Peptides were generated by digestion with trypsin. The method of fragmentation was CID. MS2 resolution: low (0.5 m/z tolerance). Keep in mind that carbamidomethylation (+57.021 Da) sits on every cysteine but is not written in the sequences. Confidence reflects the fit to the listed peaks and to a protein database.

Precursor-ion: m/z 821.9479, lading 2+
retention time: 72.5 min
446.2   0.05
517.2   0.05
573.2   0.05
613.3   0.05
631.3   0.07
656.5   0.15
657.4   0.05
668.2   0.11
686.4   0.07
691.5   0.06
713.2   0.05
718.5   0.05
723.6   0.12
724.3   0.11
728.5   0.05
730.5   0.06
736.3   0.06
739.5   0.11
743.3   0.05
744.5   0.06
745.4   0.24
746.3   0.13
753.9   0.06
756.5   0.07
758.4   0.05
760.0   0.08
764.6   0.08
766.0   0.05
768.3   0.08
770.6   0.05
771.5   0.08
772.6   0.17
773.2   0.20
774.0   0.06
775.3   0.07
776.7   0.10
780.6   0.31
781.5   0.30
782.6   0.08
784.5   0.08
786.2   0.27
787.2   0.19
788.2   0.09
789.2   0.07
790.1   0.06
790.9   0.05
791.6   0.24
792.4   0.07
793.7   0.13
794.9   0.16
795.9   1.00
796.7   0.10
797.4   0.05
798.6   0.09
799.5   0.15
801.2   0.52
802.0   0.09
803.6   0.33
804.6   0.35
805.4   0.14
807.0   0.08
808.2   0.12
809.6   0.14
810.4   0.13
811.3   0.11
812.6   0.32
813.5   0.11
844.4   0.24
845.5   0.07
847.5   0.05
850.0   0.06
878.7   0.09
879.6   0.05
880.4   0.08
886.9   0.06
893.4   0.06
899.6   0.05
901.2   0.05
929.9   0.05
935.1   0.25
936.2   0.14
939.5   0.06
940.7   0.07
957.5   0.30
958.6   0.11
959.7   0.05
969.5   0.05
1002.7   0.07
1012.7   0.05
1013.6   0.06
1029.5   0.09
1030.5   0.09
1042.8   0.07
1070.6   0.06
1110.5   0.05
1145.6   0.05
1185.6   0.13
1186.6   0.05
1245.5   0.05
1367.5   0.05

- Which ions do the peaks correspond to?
  446.2: y4, 631.3: y6, 745.4: y7, 844.4: y8, 957.5: y9, 1070.6: y10, 1185.6: y11, 573.2: b5, 686.4: b6, 799.5: b7, 613.3: y6-H2O, 939.5: y9-H2O, 812.6: prec-H2O++, 746.3: y7 13C, 845.5: y8 13C, 958.6: y9 13C, 1186.6: y11 13C

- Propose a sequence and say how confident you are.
    WGTIDILVNNAGITR (confident)

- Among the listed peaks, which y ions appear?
  y4, y6, y7, y8, y9, y10 and y11.